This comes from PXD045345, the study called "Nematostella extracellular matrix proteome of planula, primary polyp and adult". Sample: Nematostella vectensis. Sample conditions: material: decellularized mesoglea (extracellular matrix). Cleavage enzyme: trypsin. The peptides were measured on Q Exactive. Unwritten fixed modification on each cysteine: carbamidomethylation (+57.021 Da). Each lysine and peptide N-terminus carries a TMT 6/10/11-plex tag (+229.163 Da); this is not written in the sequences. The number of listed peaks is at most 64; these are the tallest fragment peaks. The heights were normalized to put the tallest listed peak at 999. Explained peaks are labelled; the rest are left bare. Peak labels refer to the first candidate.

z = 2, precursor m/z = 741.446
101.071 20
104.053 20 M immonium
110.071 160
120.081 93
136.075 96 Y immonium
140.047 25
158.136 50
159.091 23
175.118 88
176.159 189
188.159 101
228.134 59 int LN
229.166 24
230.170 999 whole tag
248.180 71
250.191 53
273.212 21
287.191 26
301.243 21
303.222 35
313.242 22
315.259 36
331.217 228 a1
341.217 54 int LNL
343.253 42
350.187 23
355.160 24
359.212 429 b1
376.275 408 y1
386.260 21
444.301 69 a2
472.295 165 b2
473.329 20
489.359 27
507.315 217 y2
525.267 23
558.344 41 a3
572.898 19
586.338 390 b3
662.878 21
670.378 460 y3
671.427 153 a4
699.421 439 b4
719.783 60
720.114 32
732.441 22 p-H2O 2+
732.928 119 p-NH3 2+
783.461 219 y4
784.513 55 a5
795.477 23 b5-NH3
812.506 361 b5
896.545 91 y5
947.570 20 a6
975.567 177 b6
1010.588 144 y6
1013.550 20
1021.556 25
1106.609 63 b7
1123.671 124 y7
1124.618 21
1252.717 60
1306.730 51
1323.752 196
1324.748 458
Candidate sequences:
#1 ELNLIYMK | 0.99
Formula: C63[13C]8H118N12[15N]2O17S
Calculated mass: 1480.8729 Da
Cleavages seen: 7 of 7
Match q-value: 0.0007
From protein: DNA mismatch repair protein MutS-like N-terminal domain-containing protein (NEMVEDRAFT_v1g223231, A7T736)
Protein's organism: Nematostella vectensis
Precursor neutral mass: 1480.877 Da
Residues the ladder does not order: none